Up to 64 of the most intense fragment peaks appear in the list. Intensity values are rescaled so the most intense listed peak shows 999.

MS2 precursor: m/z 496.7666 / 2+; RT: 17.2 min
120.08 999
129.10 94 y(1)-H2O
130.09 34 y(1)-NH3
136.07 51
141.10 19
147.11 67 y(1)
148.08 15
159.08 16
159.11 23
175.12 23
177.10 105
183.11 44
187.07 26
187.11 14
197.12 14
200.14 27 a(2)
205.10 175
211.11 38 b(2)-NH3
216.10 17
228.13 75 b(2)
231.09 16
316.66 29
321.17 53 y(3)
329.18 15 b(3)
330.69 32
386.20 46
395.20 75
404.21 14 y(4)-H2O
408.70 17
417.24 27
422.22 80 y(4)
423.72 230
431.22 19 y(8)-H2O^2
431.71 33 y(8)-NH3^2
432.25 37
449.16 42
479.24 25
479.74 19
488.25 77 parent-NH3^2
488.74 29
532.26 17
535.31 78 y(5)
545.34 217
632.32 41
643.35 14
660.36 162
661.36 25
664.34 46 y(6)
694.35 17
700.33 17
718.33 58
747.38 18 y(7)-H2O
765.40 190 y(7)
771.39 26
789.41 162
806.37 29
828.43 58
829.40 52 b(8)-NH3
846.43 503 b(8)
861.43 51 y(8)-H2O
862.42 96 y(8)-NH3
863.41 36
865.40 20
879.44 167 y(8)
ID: INTELTSSK
Match confidence: 99%
Other candidates: none in contention
Precursor mass error: +0.1 ppm
Intensity explained: 37%
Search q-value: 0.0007
Species: Caenorhabditis elegans

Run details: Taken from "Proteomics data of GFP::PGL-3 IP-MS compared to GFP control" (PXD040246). Species sampled: Caenorhabditis elegans. Experimental condition: material: embryos; treatment: heat stress (26 °C); extract: GFP-Trap immunoprecipitation. Digestion enzyme: trypsin. Run on Orbitrap Exploris 480, fragmented with HCD.